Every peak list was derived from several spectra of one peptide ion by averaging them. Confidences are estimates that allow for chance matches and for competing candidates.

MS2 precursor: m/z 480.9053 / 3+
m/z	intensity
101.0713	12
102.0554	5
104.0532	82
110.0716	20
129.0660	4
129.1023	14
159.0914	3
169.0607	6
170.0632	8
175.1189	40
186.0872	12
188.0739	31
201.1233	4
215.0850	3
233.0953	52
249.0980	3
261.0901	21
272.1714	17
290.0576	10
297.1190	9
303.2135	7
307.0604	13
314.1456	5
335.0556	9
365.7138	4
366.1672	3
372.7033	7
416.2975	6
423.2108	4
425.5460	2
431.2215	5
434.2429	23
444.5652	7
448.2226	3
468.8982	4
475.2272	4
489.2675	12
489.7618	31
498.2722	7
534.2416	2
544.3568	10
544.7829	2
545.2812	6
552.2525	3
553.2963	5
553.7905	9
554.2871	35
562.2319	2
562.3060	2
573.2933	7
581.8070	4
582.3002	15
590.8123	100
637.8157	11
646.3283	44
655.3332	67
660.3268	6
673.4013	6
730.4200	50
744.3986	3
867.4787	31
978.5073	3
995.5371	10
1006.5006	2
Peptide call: MEGQQHGEQLKR
Chance of being right: 0.99
PTMs: none | Molecular formula: C58H97N21O20S | Protein: Aromatic amino acid transport protein AroP (aroP, P15993) | Position in protein: 2-13 | Order not fixed by the main ion series: none
Assigned peaks: y_10++ 590.8123; M immonium 104.0532; y_11++ 655.3332; a_2 233.0953; y_6 730.4200; y_11-H2O++ 646.3283; y_1 175.1189; y_7 867.4787; y_8-NH3++ 489.7618; y_7++ 434.2429; b_2 261.0901; H immonium 110.0716; y_10-NH3++ 582.3002; y_8-H2O++ 489.2675; internal GQ 186.0872; Q immonium 101.0713; y_4 544.3568; y_8 995.5371; y_9-NH3++ 553.7905; y_2 303.2135; y_8++ 498.2722; y_5 673.4013; y_3 416.2975; internal GQQ 314.1456; E immonium 102.0554; y_9-H2O++ 553.2963; y_10-H2O++ 581.8070; y_6++ 365.7138; precursor-NH3+++ 475.2272; y_8-NH3 978.5073; y_9++ 562.3060

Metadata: Species sampled: Escherichia coli. The fragments were produced by HCD.